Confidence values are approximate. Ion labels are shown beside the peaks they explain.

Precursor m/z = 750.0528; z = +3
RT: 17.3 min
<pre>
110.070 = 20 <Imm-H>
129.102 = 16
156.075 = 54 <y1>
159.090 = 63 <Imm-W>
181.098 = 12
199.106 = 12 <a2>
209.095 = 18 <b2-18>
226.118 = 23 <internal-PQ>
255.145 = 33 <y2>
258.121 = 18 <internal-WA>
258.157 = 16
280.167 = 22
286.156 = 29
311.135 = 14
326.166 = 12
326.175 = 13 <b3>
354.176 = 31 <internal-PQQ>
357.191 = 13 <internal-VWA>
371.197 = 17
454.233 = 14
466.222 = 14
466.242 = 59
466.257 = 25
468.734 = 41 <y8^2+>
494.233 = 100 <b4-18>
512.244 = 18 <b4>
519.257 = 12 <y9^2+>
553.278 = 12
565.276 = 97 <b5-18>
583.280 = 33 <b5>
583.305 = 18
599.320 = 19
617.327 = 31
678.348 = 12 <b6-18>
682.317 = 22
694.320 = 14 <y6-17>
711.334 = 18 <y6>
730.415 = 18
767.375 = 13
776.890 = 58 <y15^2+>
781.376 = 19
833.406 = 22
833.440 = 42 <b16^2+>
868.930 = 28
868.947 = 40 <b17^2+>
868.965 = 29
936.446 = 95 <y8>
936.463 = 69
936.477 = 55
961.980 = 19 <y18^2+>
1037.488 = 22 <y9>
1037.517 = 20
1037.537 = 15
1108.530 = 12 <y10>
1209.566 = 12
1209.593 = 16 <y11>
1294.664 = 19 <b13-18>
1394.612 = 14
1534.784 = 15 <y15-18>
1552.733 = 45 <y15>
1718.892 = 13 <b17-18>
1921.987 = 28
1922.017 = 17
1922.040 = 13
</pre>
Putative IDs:
1. EPVWAIGTGKTATPQQAQEVH 99%
PTMs: none
Molecular formula: C99H154N28O32
Calculated monoisotopic mass: 2247.1284 Da
Precursor mass error: +3.6 ppm
From protein: Triosephosphate isomerase (TPI1, P60174)
Position in protein: 166-186
Neutral mass: 2247.137 Da
Residues the ladder does not order: E1-V3, G7-K10, P14-Q15, Q18-E19

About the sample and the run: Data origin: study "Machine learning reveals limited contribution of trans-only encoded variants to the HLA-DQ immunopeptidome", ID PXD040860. Species: Homo sapiens. Sample conditions: run type: fraction series; strain: IHW09052; material: HLA-homozygous B lymphoblastoid cells; medium: RPMI with 15% fetal bovine serum and sodium pyruvate; extract: HLA-DQ-bound peptides (SPVL3 antibody affinity eluate); fraction: RP-HPLC fraction 20. Protease: none. Run on TripleTOF 5600.